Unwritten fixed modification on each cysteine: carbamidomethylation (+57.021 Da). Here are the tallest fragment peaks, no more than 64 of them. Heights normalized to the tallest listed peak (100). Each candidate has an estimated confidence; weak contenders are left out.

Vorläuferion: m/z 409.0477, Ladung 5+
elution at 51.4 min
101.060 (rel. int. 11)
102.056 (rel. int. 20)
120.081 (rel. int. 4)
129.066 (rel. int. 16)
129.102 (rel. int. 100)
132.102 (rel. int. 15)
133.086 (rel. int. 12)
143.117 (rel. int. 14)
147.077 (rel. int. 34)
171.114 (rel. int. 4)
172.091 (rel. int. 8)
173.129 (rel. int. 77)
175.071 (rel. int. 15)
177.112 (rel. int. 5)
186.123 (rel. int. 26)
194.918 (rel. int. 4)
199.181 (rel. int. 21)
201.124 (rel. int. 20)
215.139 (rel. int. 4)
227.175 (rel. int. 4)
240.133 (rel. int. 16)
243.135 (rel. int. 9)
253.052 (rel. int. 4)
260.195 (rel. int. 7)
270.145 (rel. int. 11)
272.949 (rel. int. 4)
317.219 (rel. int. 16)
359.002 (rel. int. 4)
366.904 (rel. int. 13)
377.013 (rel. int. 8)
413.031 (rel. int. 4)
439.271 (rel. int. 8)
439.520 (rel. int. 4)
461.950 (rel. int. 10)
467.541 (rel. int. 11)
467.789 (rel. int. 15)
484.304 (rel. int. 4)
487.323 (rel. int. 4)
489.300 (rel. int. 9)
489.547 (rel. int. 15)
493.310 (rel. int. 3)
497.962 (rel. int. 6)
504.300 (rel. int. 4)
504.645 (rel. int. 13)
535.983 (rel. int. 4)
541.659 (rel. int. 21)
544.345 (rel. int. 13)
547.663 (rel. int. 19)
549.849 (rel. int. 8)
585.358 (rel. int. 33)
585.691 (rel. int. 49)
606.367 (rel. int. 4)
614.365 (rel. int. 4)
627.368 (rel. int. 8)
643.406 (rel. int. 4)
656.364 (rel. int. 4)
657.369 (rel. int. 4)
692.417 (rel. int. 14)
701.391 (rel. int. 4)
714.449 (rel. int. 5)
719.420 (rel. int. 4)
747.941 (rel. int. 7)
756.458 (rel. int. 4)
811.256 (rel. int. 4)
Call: SSLLEKGLDGAKKAVGGLGKL
How sure: near certain
Elemental formula: C90H161N25O28 | Calculated monoisotopic mass: 2040.1943 Da | Error: +3.8 ppm | Intensity explained: 38% | Bonds covered: 13 of 20 | Protein match: Dermcidin (DCD, P81605) | Location: 63-83 | Measured neutral mass: 2040.202 Da | Residues whose order the peaks leave open: G7-D9, G10-K13, G17-L18
Peaks accounted for:
- E immonium, 102.056
- y1, 132.102
- a2, 147.077
- b2, 175.071
- y2, 260.195
- b3-H2O, 270.145
- y3, 317.219
- y12³⁺, 366.904
- y15³⁺, 461.950
- y5, 487.323
- y16³⁺, 504.645
- y6, 544.345
- y17³⁺, 547.663
- y12²⁺, 549.849
- y18³⁺, 585.358
- y18³⁺ 13C, 585.691
- y7, 643.406
- y15²⁺, 692.417
- y8, 714.449
- y16-NH3²⁺, 747.941
- y16²⁺, 756.458

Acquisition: Material from Homo sapiens was analysed. Recorded for this sample: strain: HEK293T; medium: DMEM with 10% fetal calf serum and 2 mM glutamine; method: Q Exactive, HCD, label-free. The peptide ions were fragmented by HCD.